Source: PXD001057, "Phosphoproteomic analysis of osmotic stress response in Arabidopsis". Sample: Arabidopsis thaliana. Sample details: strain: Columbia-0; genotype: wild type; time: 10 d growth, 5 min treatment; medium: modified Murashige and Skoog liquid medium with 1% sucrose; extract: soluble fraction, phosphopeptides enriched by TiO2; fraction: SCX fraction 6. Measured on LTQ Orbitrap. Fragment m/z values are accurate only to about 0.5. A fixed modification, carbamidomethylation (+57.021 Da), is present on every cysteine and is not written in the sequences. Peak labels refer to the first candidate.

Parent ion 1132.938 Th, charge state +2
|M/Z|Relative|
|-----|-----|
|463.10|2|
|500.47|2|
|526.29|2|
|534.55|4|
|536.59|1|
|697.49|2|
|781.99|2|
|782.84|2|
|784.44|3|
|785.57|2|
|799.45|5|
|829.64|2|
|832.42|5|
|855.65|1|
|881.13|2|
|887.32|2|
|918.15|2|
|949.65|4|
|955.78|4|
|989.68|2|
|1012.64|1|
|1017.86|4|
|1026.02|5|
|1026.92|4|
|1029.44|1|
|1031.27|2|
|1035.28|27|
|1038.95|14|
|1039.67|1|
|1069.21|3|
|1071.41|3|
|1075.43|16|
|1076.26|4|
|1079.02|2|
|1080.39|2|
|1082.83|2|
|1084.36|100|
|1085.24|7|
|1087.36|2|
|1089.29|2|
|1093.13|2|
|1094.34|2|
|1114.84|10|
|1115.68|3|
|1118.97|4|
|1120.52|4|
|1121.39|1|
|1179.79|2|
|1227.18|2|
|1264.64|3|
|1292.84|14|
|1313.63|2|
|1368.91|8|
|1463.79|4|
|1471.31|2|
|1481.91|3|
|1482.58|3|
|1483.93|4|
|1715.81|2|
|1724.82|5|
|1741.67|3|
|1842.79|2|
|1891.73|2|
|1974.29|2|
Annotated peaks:
ion	m/z
y(6)	534.55
y(8)	784.44
y(8) iso1	785.57
b(7)-H3PO4	799.45
y(9)	855.65
y(19)(2+)	1069.21
p-H3PO4(2+)	1084.36
y(12)-NH3	1264.64
y(13)	1368.91
b(12)-H2O	1463.79
b(12)	1481.91
y(14)	1483.93
y(16)-NH3	1724.82
Peptide: KLS(+79.97)DEEDSCS(+79.97)VASYATSGAK
Conf.: medium
Competing matches: KLS(+79.97)DEEDS(+79.97)CSVASYATSGAK - very low
The fragments leave the site open.